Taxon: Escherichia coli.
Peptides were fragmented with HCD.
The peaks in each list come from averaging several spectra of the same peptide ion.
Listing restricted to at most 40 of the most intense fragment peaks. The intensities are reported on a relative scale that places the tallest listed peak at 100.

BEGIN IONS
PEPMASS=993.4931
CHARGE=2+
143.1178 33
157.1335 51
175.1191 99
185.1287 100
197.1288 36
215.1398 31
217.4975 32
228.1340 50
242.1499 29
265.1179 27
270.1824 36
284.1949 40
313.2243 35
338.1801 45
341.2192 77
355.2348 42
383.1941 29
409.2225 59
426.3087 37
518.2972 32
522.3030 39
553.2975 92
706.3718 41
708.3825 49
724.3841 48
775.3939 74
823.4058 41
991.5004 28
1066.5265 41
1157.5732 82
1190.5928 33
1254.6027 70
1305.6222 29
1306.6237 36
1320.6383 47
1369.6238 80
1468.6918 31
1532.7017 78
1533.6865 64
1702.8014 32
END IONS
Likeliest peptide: LAVGLYDGMN[+15.9949]LDWLAYR, high
Molecular formula: C91H136N22O26S; Bond coverage: 13 of 16; From protein: Tryptophanase (tnaA, P0A853); Position in protein: 318-334; Taxon: Escherichia coli
Marked peaks:
y1	175.1191
y2	338.1801
y3	409.2225
y4	522.3030
y5	708.3825
y6	823.4058
y8	1066.5265
y10	1254.6027
y11	1369.6238
y12	1532.7017
y14	1702.8014
b2	185.1287
b3	284.1949
b4	341.2192
a2	157.1335
a4	313.2243
AVG internal	228.1340
VGL internal	270.1824
y12 isotope	1533.6865